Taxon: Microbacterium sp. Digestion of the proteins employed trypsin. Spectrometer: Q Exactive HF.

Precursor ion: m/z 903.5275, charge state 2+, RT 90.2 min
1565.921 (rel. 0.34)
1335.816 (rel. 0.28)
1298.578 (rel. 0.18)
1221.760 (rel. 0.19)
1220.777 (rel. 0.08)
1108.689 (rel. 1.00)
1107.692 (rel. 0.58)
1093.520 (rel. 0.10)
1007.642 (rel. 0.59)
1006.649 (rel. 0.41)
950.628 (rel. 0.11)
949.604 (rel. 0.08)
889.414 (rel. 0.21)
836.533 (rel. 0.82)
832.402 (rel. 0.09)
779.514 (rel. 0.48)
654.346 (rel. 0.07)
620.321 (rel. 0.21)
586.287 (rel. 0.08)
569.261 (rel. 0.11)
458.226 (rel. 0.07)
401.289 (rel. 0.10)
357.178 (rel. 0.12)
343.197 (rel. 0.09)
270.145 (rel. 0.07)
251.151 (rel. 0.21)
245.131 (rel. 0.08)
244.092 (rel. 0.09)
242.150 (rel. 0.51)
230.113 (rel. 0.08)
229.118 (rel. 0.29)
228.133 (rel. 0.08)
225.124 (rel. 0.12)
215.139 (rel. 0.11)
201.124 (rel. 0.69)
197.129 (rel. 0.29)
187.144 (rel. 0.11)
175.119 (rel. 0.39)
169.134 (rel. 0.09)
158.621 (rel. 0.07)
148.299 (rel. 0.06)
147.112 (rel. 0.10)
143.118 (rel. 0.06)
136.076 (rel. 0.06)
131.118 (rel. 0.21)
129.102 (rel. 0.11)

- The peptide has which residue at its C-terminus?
  R (arginine).

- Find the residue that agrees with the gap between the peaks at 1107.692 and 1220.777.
  The step is 113.085; leucine or isoleucine (L/I) has residue mass 113.084 and matches it.

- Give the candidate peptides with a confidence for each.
  - IQTENLTGLGPPAILLR (99%)

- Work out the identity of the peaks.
  y8: 836.533
y11: 1107.692
b2: 242.150
y7: 779.514
y10: 1006.649
y1: 175.119
b2-NH3: 225.124
int ENL: 357.178
b5-NH3: 569.261
y3: 401.289
b3: 343.197
b5: 586.287
y12: 1220.777
y9: 949.604
int GLG: 228.133
int TENL: 458.226

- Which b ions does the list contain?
  b2, b3 and b5.

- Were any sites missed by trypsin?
  No, none.